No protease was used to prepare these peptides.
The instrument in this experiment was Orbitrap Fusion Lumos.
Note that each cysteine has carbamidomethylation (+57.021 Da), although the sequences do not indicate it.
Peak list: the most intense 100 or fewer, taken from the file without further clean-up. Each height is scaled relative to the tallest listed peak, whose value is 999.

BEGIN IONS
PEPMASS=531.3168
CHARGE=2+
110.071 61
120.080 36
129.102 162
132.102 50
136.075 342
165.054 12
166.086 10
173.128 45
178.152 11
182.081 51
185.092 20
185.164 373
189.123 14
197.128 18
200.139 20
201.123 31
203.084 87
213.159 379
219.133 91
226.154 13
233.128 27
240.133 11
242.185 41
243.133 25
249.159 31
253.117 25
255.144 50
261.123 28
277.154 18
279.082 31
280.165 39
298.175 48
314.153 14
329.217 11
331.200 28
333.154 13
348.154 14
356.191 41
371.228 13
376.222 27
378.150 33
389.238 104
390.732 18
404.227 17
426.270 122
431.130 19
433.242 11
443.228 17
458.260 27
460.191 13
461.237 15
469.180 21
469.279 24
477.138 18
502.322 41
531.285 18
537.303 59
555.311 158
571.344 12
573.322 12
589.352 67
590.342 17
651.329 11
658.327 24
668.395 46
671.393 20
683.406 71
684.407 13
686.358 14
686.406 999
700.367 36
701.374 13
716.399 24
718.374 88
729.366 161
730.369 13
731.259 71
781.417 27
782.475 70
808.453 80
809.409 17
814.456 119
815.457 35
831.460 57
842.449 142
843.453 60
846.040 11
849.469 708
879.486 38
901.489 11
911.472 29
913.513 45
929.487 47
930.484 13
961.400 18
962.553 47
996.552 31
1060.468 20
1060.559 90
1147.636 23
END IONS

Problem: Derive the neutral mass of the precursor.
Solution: The calculation (m/z − 1.00728) × 2 returns 1060.619 Da.

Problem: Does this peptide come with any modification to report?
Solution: Modifications to report: none.

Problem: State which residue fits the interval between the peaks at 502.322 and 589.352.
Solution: The separation is 87.030, consistent with serine (S) at residue mass 87.032.

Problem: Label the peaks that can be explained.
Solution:
ion	m/z
y1 +I	132.102
y3 +KE	389.238
y4 +L	502.322
y5 +S	589.352
y6 +P	686.406
y7 +Y	849.469
y8 +L	962.553
b2 +VL	213.159
b3 +Y	376.222
y2-H2O	243.133
y3-H2O	371.228
y5-H2O	571.344
y6-H2O	668.395
y7-H2O	831.460
a2	185.164
SL-CO internal	173.128
PS internal	185.092
SL internal	201.123
YP-CO internal	233.128
LK internal	242.185
LY-CO internal	249.159
YP internal	261.123
LY internal	277.154
PSL-H2O internal	280.165
PSL internal	298.175
SLK internal	329.217
YPS internal	348.154
PSLK internal	426.270
SLKE internal	458.260
LYPS internal	461.237
PSLKE internal	555.311
immonium Y	136.075

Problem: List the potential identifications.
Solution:
  VLYPSLKEI	very strong

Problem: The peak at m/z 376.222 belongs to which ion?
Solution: You are looking at b3 at m/z 376.222, which corresponds to the first 3 residues (VLY), charge 1+.

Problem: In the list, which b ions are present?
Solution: b2 and b3.

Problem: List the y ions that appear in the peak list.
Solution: y1, y3, y4, y5, y6, y7 and y8.